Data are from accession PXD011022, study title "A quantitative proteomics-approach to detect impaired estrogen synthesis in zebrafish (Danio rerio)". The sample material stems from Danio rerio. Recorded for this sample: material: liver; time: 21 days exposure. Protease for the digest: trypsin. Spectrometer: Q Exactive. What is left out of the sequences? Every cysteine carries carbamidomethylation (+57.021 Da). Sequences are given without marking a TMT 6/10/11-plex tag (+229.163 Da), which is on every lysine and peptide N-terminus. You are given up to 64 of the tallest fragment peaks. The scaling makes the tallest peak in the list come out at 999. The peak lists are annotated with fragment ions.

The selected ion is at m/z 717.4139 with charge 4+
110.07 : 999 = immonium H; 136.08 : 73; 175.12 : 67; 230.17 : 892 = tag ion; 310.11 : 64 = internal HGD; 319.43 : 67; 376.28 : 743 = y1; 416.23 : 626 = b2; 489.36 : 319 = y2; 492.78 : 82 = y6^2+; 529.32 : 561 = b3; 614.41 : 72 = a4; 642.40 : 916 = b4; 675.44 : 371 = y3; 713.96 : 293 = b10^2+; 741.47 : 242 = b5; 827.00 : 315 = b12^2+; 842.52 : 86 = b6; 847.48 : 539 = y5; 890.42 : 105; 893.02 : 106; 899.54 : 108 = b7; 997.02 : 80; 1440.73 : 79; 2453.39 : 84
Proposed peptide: ADILVTGIGKPEMVHGDWLK (prob. 0.99)
Modified residues: only the fixed ones; Molecular formula: C123[13C]12H219N28[15N]3O34S; Calculated mass: 2865.6395 Da; Matched intensity: 92%; Bonds covered: 13 of 19; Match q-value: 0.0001; Source protein: C-1-tetrahydrofolate synthase, cytoplasmic (mthfd1b, Q7ZVV5); Taxon: Danio rerio; Order not shown by the fragments: A1-D2, I8-K10, P11-E12, M13-V14, G16-D17